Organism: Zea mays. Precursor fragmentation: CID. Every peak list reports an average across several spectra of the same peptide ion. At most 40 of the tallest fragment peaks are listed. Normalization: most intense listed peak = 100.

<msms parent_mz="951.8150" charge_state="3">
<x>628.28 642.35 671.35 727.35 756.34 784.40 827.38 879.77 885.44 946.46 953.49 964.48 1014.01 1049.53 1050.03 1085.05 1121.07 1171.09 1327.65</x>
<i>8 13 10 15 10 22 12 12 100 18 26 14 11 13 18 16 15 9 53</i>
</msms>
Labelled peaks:
642.35: y6
671.35: y12++
784.40: y14++
964.48: y18++
1014.01: y19++
1049.53: y20++
1085.05: y21++
1171.09: y23++
1327.65: y26++
885.44: y26+++
756.34: b8
827.38: b9
1050.03: y20++ iso1
Potential peptides:
- AQPDTTAAAVSTTAPEPTPEFKPPPGFK [good]
Elemental formula: C129H197N31O42
Matched intensity: 76%
Order not shown by the fragments: A1-Q2, P3-T5, T6-A7, S11-A14, P15-E16, P17-K22, P23-K28